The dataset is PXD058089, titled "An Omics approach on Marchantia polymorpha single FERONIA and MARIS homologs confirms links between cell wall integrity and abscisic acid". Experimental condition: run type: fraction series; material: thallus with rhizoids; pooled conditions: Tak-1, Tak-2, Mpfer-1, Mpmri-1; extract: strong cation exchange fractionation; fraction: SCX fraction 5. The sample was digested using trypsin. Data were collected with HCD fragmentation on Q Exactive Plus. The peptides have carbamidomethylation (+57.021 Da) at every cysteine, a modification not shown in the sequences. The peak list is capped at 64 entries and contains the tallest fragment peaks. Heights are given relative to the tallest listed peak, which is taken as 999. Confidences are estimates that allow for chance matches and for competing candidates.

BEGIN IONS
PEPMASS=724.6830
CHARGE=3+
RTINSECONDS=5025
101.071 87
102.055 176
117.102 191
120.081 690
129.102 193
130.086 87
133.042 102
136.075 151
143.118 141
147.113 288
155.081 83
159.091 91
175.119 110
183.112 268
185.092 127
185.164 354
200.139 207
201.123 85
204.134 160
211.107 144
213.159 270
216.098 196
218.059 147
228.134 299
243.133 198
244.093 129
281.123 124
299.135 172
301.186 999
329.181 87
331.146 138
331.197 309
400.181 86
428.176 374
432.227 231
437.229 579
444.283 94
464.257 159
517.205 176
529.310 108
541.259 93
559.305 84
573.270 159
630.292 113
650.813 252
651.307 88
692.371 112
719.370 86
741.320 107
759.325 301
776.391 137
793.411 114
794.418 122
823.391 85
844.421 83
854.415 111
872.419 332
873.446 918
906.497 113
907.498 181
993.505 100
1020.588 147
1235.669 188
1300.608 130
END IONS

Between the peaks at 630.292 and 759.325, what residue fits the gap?
The observed gap, 129.033, agrees with the residue mass of glutamate (E), 129.043.

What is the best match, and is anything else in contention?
{"CGLGELELPSNEPGSSIMPGK": "confident"}

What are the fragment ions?
301.186 [y_3], 873.446 [y_9], 437.229 [y_9++], 428.176 [int(PSNE)], 872.419 [b_8], 759.325 [b_7], 228.134 [int(GLG)], 147.113 [y_1], 183.112 [int(SI-H2O)], 650.813 [y_13++], 432.227 [y_4], 243.133 [int(EL)], 216.098 [int(NE-CO)], 129.102 [y_1-H2O], 102.055 [imm. E], 517.205 [b_5], 299.135 [int(PSN)], 204.134 [y_2], 573.270 [int(PGSSIM)], 218.059 [b_2], 331.146 [b_3], 776.391 [y_8], 1300.608 [y_13], 244.093 [int(NE)], 185.092 [int(PS)], 281.123 [int(PSN-H2O)], 630.292 [b_6], 854.415 [b_8-H2O], 741.320 [b_7-H2O], 133.042 [a_1], 130.086 [y_1-NH3], 719.370 [y_7], 201.123 [int(SI)], 844.421 [a_8], 155.081 [int(PG)]

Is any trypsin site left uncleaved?
No site was missed.

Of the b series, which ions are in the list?
b2, b3, b5, b6, b7 and b8.